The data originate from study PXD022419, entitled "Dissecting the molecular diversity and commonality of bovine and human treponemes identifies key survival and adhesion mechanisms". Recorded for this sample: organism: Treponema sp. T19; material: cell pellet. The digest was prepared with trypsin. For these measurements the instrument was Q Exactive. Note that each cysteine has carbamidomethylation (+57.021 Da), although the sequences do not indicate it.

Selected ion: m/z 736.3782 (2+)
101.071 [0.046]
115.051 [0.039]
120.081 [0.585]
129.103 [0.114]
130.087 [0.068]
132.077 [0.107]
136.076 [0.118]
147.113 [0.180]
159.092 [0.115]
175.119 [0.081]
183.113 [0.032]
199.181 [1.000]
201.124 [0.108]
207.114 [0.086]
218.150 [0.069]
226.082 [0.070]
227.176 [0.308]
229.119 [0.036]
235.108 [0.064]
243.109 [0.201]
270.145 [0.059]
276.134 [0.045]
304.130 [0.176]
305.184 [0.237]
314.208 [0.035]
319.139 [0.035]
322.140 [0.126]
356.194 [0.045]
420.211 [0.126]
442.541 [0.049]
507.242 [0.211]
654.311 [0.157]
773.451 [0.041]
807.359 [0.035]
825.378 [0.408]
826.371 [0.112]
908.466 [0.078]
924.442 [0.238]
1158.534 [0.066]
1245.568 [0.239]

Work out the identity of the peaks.
120.081: Imm-F
129.103: y1-18
130.087: y1-17
147.113: y1
199.181: a2
201.124: y2-17
207.114: internal-SF-28
218.150: y2
227.176: b2
235.108: internal-SF
304.130: internal-SSF-18
305.184: y3
314.208: b3
319.139: internal-GNF
322.140: internal-SSF
420.211: y4
507.242: y5
654.311: y6
807.359: y8-18
825.378: y8
924.442: y9
1158.534: y11
1245.568: y12

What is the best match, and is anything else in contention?
IISSFVGNFSDSAK
Match probability: 99%
Alternatives: none found

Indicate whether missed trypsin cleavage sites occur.
None were missed.

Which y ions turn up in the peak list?
y1, y2, y3, y4, y5, y6, y8, y9, y11 and y12.

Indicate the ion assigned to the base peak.
The peak at m/z 199.181 is a2: the first 2 residues (II), charge 1+, minus CO.